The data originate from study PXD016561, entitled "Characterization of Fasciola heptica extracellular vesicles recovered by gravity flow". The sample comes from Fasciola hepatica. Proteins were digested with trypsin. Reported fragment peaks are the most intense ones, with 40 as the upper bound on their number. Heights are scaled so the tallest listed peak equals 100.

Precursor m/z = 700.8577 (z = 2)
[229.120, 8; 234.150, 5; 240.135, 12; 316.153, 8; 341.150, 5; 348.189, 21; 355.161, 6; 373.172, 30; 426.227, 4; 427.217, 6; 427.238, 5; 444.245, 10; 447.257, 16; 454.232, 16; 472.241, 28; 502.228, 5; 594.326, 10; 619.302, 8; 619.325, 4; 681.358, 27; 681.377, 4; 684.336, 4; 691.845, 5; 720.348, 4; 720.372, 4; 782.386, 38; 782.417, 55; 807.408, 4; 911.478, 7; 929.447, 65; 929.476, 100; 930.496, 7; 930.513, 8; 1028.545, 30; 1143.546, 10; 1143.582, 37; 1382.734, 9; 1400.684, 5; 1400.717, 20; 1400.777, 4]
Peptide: GSLDVFTSFVNSK [very strong, 99%]
Calculated mass: 1399.6983 Da
Mass error: +1.8 ppm
Backbone bonds with an ion: 8 of 12
Source protein: T-cell immunomodulatory protein (D915_001347, A0A4E0RM90)
Position in protein: 540-552
Fragment matches: 229.12 = int LD, 240.14 = b3-H2O, 316.15 = int SLD, 348.19 = y3, 355.16 = b4-H2O, 373.17 = b4, 444.25 = a5, 447.26 = y4, 454.23 = b5-H2O, 472.24 = b5, 594.33 = y5, 619.30 = b6, 681.36 = y6, 691.85 = precursor-H2O 2+, 929.48 = y8, 1028.55 = y9, 1143.58 = y10, 1400.72 = precursor